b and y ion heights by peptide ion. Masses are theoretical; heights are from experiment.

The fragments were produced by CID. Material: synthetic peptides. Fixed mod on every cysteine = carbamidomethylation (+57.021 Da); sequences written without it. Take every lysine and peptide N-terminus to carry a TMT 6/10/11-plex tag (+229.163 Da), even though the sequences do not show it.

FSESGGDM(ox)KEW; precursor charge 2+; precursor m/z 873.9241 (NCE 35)
377.239(9%) b1,
464.271(6%) b2,
593.313(23%) b3,
642.292(12%) y9++,
680.345(8%) b4,
691.398(5%) y3,
707.358(36%) b9++,
737.367(4%) b5,
771.879(100%) b10++,
794.388(8%) b6,
838.433(38%) y4,
909.415(82%) b7,
953.460(2%) y5,
1010.481(3%) y6,
1056.451(3%) b8,
1067.503(6%) y7,
1154.535(14%) y8,
1283.578(3%) y9,
1370.610(9%) y10,
1413.708(1%) b9

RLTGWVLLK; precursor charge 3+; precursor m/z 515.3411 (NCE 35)
245.184(3%) y2++,
300.705(7%) b3++,
329.216(7%) b4++,
351.260(8%) y4++,
376.276(77%) y1,
386.271(5%) b1,
422.256(25%) b5++,
444.299(5%) y5++,
471.790(100%) b6++,
472.810(15%) y6++,
489.360(78%) y2,
499.355(10%) b2,
528.332(58%) b7++,
584.874(43%) b8++,
602.444(55%) y3,
701.512(68%) y4,
843.504(13%) b5,
942.572(10%) b6,
944.613(3%) y6,
1055.656(5%) b7,
1168.740(2%) b8

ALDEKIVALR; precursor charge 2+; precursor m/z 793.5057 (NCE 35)
301.207(8%) b1,
359.240(4%) y3,
414.291(7%) b2,
458.309(4%) y4,
464.829(6%) y6++,
508.313(7%) b5++,
529.318(100%) b3,
564.855(12%) b6++,
571.393(5%) y5,
586.864(8%) y8++,
614.389(14%) b7++,
643.406(7%) y9++,
649.908(33%) b8++,
658.361(10%) b4,
706.450(31%) b9++,
928.651(16%) y6,
1015.619(6%) b5,
1057.693(61%) y7,
1128.703(7%) b6,
1172.720(10%) y8,
1227.771(7%) b7,
1285.804(10%) y9,
1298.808(9%) b8,
1411.892(16%) b9

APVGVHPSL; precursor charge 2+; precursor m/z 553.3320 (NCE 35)
219.134(5%) y2,
276.661(1%) y5++,
301.207(6%) b1,
316.187(48%) y3,
395.742(51%) b6++,
398.260(11%) b2,
444.269(7%) b7++,
453.246(7%) y4,
487.785(25%) b8++,
497.328(17%) b3,
609.336(1%) y6,
653.418(60%) b5,
790.477(100%) b6,
805.457(5%) y8

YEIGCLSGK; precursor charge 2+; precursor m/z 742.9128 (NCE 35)
376.276(9%) y1,
393.234(26%) b1,
433.297(21%) y2,
520.329(38%) y3,
522.276(100%) b2,
633.413(23%) y4,
635.360(37%) b3,
692.382(20%) b4,
793.444(18%) y5,
850.465(95%) y6,
852.412(27%) b5,
963.549(59%) y7,
965.496(22%) b6,
1052.528(14%) b7,
1092.592(36%) y8,
1109.550(5%) b8

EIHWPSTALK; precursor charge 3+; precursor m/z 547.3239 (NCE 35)
305.182(15%) b3++,
331.226(2%) y4++,
359.213(7%) b1,
374.742(2%) y5++,
376.276(49%) y1,
398.221(81%) b4++,
423.268(77%) y6++,
446.748(36%) b5++,
472.297(11%) b2,
489.360(61%) y2,
490.264(43%) b6++,
516.308(72%) y7++,
540.787(2%) b7++,
560.397(30%) y3,
576.306(33%) b8++,
584.837(1%) y8++,
609.356(100%) b3,
632.848(22%) b9++,
641.379(6%) y9++,
661.445(30%) y4,
748.477(17%) y5,
795.435(82%) b4,
845.529(63%) y6

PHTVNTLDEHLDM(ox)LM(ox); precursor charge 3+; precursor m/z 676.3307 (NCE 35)
279.137(3%) y2,
332.703(2%) b4++,
389.724(2%) b5++,
426.173(3%) y3,
440.248(3%) b6++,
460.696(1%) y7++,
464.282(2%) b2,
496.790(1%) b7++,
541.200(1%) y4,
554.303(7%) b8++,
565.330(3%) b3,
618.825(5%) b9++,
625.276(3%) y10++,
654.284(54%) y5,
664.398(7%) b4,
687.354(4%) b10++,
743.896(6%) b11++,
778.441(2%) b5,
791.343(2%) y6,
801.410(8%) b12++,
850.885(1%) y14++,
874.927(53%) b13++,
879.489(1%) b6,
920.385(2%) y7,
931.469(100%) b14++,
1035.412(7%) y8,
1107.600(1%) b8,
1148.496(2%) y9,
1363.587(2%) y11

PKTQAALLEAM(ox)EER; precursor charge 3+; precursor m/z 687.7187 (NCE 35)
304.162(17%) y2,
457.297(33%) b4++,
492.816(33%) b5++,
528.334(83%) b6++,
584.876(100%) b7++,
638.814(50%) y11++,
641.418(67%) b8++,
651.277(50%) y5,
705.940(67%) b9++,
741.458(33%) b10++,
780.319(17%) y6,
879.497(33%) b12++,
893.403(17%) y7,
944.018(33%) b13++

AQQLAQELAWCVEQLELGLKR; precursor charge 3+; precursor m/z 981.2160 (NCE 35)
301.207(12%) b1,
351.745(5%) y4++,
408.287(32%) y5++,
429.266(25%) b2,
472.808(5%) y6++,
529.350(20%) y7++,
532.377(10%) y2,
557.324(58%) b3,
593.379(41%) y8++,
645.461(10%) y3,
657.901(17%) y9++,
670.409(61%) b4,
702.482(42%) y4,
707.435(15%) y10++,
741.446(69%) b5,
787.450(34%) y11++,
815.566(39%) y5,
869.504(39%) b6,
880.490(73%) y12++,
916.009(51%) y13++,
944.609(46%) y6,
972.551(19%) y14++,
998.547(64%) b7,
1037.072(34%) y15++,
1057.693(31%) y7,
1101.101(39%) y16++,
1111.631(51%) b8,
1136.620(80%) y17++,
1182.668(100%) b9,
1185.752(25%) y8,
1193.162(56%) y18++,
1257.191(31%) y19++,
1314.794(44%) y9,
1321.220(47%) y20++,
1368.747(32%) b10,
1384.265(92%) b20++,
1413.863(24%) y10,
1528.778(12%) b11,
1573.893(32%) y11,
1627.846(7%) b12,
1756.889(14%) b13,
1759.973(17%) y12,
1831.010(12%) y13,
1884.948(3%) b14,
1944.094(3%) y14

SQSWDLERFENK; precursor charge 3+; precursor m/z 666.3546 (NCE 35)
317.202(2%) b1,
376.276(4%) y1,
445.261(3%) b2,
461.769(16%) y5++,
490.319(14%) y2,
526.290(1%) y6++,
532.293(3%) b3,
582.832(100%) y7++,
616.317(6%) b8++,
619.361(5%) y3,
640.346(2%) y8++,
718.372(3%) b4,
733.385(1%) y9++,
754.373(8%) b10++,
766.430(10%) y4,
776.901(5%) y10++,
811.394(6%) b11++,
833.399(46%) b5,
840.931(3%) y11++,
922.531(11%) y5,
946.483(3%) b6,
1075.526(6%) b7

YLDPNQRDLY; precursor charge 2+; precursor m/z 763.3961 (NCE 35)
393.234(4%) b1,
506.318(4%) b2,
558.804(1%) b7++,
567.283(2%) y9++,
616.317(7%) b8++,
621.345(100%) b3,
672.859(4%) b9++,
832.440(1%) b5,
905.448(89%) y7,
1020.474(2%) y8,
1133.559(2%) y9

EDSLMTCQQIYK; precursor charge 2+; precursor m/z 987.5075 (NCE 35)
359.213(16%) b1,
376.276(44%) y1,
474.240(100%) b2,
534.789(2%) y6++,
539.339(87%) y2,
561.272(37%) b3,
585.313(2%) y7++,
652.423(39%) y3,
674.356(69%) b4,
780.482(29%) y4,
805.396(76%) b5,
906.444(33%) b6,
908.540(37%) y5,
1066.475(18%) b7,
1068.571(49%) y6,
1169.619(88%) y7,
1194.533(28%) b8,
1300.659(62%) y8,
1322.592(54%) b9,
1413.743(18%) y9,
1435.676(53%) b10,
1500.775(84%) y10,
1598.739(35%) b11,
1615.802(23%) y11